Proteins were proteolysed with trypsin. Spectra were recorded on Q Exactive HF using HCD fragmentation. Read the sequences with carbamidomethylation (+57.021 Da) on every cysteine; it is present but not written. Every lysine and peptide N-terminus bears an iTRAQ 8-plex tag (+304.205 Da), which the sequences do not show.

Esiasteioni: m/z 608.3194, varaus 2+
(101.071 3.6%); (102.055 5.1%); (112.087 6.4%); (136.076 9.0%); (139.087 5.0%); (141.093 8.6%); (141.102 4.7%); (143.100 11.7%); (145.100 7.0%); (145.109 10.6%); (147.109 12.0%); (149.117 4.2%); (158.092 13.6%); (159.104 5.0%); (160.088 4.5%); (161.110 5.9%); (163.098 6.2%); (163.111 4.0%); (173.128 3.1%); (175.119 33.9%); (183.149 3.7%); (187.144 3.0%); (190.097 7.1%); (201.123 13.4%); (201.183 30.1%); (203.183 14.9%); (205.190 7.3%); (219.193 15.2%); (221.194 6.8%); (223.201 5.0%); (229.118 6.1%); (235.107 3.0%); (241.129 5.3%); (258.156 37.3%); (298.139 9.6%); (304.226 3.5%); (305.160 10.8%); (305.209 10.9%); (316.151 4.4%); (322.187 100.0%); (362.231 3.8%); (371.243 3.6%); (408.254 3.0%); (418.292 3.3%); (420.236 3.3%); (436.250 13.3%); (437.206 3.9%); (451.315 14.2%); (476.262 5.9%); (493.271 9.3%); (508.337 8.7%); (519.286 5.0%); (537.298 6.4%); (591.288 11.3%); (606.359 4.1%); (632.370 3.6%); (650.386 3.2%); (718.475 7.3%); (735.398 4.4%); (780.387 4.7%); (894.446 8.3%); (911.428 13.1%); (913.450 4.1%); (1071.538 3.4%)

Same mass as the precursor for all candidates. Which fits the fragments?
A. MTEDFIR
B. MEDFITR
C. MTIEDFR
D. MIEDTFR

Final answer: C, MTIEDFR.

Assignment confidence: 0.99
Peak assignments: y(2)+ (322.187); y(1)+ (175.119); y(1)-NH3+ (158.092); b(1)+ (436.250); y(2)-NH3+ (305.160); b(5)+ (894.446); imm(R-NH3) (112.087); b(2)+ (537.298); imm(E) (102.055); b(2)-H2O+ (519.286); y(6)+ (780.387); y(3)+ (437.206); b(3)-H2O+ (632.370); b(3)+ (650.386); a(1)+ (408.254)